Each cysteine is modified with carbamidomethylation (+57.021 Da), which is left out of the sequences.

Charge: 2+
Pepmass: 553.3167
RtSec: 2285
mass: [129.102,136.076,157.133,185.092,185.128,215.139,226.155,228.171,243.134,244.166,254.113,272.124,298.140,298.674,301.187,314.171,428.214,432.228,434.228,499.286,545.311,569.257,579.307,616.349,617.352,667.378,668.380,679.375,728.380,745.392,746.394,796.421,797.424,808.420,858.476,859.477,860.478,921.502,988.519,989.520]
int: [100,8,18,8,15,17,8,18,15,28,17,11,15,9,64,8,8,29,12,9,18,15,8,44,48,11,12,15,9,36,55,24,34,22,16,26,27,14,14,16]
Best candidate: ALIEGQFLSK - 90%
Elemental formula: C51H84N12O15
Error: +0.8 ppm
Backbone bonds with an ion: 3 of 9
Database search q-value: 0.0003
Observed mass: 1104.619 Da
Order taken from the database: A1-L2, G5-K10
Assignments:
* 129.102 = y1-H2O
* 808.420 = y7
* 157.133 = a2
* 185.128 = b2
* 679.375 = y6
* 921.502 = y8
Probable co-eluting peptide: VKPSSPAELEALMGPK [z=3] - b2 228.171, y2 244.166, y3 301.187, y4 432.228, b5 499.286, y5 545.311, y6 616.349, b7 667.378, y7 745.392, b8 796.421, y8 858.476

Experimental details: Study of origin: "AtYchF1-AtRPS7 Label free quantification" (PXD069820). Species: Arabidopsis thaliana. Sample details: material: whole seedlings; time: 11 days old. The enzyme used for digestion was trypsin. Acquisition: HCD on Orbitrap Fusion Lumos.